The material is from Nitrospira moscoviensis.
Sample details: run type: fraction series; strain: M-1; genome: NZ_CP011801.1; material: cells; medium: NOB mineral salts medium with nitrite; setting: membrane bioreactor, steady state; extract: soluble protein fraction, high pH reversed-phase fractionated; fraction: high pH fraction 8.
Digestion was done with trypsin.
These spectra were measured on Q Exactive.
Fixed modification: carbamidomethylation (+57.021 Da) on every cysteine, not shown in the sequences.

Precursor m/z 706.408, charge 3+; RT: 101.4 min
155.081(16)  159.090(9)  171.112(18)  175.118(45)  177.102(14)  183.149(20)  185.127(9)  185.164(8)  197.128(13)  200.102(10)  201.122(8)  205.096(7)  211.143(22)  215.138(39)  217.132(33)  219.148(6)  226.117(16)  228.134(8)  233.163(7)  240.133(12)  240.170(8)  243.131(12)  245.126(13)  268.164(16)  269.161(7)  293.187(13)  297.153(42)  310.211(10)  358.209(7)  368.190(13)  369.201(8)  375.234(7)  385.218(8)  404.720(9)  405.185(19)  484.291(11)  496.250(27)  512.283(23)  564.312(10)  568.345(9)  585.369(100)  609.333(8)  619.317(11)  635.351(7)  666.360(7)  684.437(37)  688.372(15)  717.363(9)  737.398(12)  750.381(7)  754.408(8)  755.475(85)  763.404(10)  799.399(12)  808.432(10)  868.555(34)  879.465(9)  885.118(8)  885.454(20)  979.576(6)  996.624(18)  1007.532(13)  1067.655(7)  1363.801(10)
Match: EIPFPGLPGAAAQIAVPLVTR, probability 99%
Mods: none | Formula: C99H161N25O26 | Protein: Putative phytochrome sensor protein (NITMOv2_0464, A0A0K2G7K2) | Protein's organism: Nitrospira moscoviensis | Neutral mass: 2116.202 Da
Peak labels: 175.118 -> y1 +R, 375.234 -> y3 +VT, 585.369 -> y5 +PL, 293.187 -> y5^2+, 684.437 -> y6 +V, 755.475 -> y7 +A, 868.555 -> y8 +I, 996.624 -> y9 +Q, 1067.655 -> y10 +A, 1363.801 -> y14, 243.131 -> b2 +EI, 754.408 -> b7, 358.209 -> y3-NH3, 568.345 -> y5-NH3, 215.138 -> a2, 155.081 -> int PG, 171.112 -> int GL, 183.149 -> int IP-CO, 185.127 -> int IA, 197.128 -> int VP, 200.102 -> int AQ, 201.122 -> int VT, 211.143 -> int IP, 217.132 -> int PF-CO, 226.117 -> int PGA, 245.126 -> int PF, 268.164 -> int PGL, 297.153 -> int PGAA, 310.211 -> int VPL, 368.190 -> int PGAAA, 496.250 -> int PGAAAQ, 512.283 -> int PFPGL, 609.333 -> int PFPGLP